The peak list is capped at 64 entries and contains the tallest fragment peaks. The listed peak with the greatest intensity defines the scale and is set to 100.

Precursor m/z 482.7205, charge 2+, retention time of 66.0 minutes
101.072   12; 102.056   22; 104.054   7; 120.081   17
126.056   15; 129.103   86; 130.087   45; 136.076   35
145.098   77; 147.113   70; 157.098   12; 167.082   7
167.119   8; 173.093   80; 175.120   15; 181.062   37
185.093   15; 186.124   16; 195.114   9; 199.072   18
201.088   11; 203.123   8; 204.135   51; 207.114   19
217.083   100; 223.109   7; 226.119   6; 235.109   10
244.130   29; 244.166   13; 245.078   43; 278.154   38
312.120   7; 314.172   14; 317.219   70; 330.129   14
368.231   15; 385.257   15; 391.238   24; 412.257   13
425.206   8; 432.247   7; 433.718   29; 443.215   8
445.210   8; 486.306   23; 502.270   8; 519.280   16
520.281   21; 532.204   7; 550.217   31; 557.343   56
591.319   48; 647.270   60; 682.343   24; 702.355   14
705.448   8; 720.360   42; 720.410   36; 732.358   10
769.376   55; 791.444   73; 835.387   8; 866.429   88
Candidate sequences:
1) DEEAELMK (confidence 0.99)
Mods: none
Elemental formula: C39H65N9O17S
Calculated monoisotopic mass: 963.4219 Da
Matched intensity: 35%
Bond coverage: 7 of 7
Protein: NADH dehydrogenase [ubiquinone] 1 alpha subcomplex subunit 13 (ND-B16.6, Q9W402)
Residues: 96-103
Residues whose order the peaks leave open: none
Peak labels:
101.072   12 ?; 102.056   22 imm(E); 104.054   7 imm(M); 120.081   17 ?
126.056   15 ?; 129.103   86 y1-H2O; 130.087   45 y1-NH3; 136.076   35 ?
145.098   77 ?; 147.113   70 y1; 157.098   12 ?; 167.082   7 ?
167.119   8 ?; 173.093   80 ?; 175.120   15 ?; 181.062   37 ?
185.093   15 ?; 186.124   16 ?; 195.114   9 ?; 199.072   18 ?
201.088   11 ?; 203.123   8 ?; 204.135   51 ?; 207.114   19 ?
217.083   100 a2; 223.109   7 ?; 226.119   6 ?; 235.109   10 ?
244.130   29 ?; 244.166   13 ?; 245.078   43 b2; 278.154   38 y2
312.120   7 int EEA-H2O; 314.172   14 int AEL; 317.219   70 ?; 330.129   14 int EEA
368.231   15 ?; 385.257   15 ?; 391.238   24 y3; 412.257   13 ?
425.206   8 y7(2+); 432.247   7 ?; 433.718   29 ?; 443.215   8 int EAEL
445.210   8 int AELM; 486.306   23 ?; 502.270   8 y4-H2O; 519.280   16 ?
520.281   21 y4; 532.204   7 ?; 550.217   31 ?; 557.343   56 ?
591.319   48 y5; 647.270   60 ?; 682.343   24 ?; 702.355   14 y6-H2O
705.448   8 ?; 720.360   42 y6; 720.410   36 ?; 732.358   10 ?
769.376   55 ?; 791.444   73 ?; 835.387   8 ?; 866.429   88 ?

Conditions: The sample under study is from Drosophila melanogaster. Digestion protease: trypsin. Fragmented by HCD.